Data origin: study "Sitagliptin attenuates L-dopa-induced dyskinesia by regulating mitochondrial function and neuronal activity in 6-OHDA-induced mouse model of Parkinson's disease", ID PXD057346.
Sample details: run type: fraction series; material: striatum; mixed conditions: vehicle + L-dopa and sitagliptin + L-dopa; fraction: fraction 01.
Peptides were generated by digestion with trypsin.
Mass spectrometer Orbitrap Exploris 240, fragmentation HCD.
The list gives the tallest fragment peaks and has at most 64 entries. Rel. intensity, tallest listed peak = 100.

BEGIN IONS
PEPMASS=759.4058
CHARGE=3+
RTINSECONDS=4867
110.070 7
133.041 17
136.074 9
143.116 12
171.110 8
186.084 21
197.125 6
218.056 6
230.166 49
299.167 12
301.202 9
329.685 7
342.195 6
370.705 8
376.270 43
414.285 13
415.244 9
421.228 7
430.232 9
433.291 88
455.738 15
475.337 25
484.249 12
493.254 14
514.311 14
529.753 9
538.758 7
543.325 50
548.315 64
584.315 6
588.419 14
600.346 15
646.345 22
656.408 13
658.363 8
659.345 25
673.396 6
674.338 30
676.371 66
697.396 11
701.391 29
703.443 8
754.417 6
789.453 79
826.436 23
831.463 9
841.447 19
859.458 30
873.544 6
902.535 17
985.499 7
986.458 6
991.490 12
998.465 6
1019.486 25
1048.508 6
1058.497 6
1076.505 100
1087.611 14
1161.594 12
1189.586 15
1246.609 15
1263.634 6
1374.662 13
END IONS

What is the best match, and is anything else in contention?
1. (tmt)-ALEGTGTC(cam)GIGQILQDGK(tmt) (very high)

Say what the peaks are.
- imm. C(cam), 133.041
- internal GI-CO, 143.116
- internal GI, 171.110
- internal GQ, 186.084
- internal C(cam)G, 218.056
- intact tag, 230.166
- internal IGQ, 299.167
- b1, 301.202
- y4-H2O++, 329.685
- y1, 376.270
- b2, 414.285
- y2, 433.291
- b3, 543.325
- y3, 548.315
- b4, 600.346
- y4-H2O, 658.363
- y4-NH3, 659.345
- a5, 673.396
- y4, 676.371
- b5, 701.391
- y5, 789.453
- a7, 831.463
- b7-H2O, 841.447
- b7, 859.458
- y6, 902.535
- a8, 991.490
- b8, 1019.486
- a9, 1048.508
- b9-H2O, 1058.497
- b9, 1076.505
- y8, 1087.611
- a10, 1161.594
- b10, 1189.586
- b11, 1246.609
- b12, 1374.662

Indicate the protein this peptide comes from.
Signal peptide, CUB and EGF-like domain-containing protein 1 (Scube1, Q6NZL8), residues 642 to 659.

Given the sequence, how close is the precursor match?
The calculated m/z comes out at 759.4155, for an error of -12.8 ppm.

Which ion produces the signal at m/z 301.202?
The ion at m/z 301.202 is b1, corresponding to the first residue (A), charge 1+.

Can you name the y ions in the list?
y1, y2, y3, y4, y5, y6 and y8.